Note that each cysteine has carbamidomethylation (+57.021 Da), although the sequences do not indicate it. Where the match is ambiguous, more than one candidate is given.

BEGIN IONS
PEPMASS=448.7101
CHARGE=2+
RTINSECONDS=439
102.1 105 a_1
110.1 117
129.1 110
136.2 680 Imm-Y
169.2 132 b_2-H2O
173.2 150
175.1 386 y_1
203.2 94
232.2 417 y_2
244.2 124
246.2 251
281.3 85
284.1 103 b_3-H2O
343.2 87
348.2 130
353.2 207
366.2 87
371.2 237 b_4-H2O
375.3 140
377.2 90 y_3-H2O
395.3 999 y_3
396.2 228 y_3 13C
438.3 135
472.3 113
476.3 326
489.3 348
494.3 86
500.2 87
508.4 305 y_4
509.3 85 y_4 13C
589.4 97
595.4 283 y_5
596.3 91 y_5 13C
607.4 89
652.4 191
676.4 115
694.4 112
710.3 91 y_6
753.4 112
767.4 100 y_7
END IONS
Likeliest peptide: EGDSLYGR
Probability correct: 99%
Competing matches: n/a
Chemical formula: C37H57N11O15
Theoretical neutral mass: 895.4036 Da
Precursor error: +2.3 ppm
Explained intensity: 56%
Backbone bonds with an ion: 7 of 7
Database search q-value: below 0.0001
Precursor neutral mass: 895.406 Da

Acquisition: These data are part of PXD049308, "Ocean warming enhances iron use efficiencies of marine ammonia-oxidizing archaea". The sample was prepared from Nitrosopumilus maritimus SCM1. Sample conditions: strain: SCM1; material: whole cells; medium: trace metal clean medium with 1 mM ammonia. The proteins had been digested by trypsin. Recorded on Orbitrap Fusion. Low-resolution MS/MS; allow 0.5 m/z on fragment masses.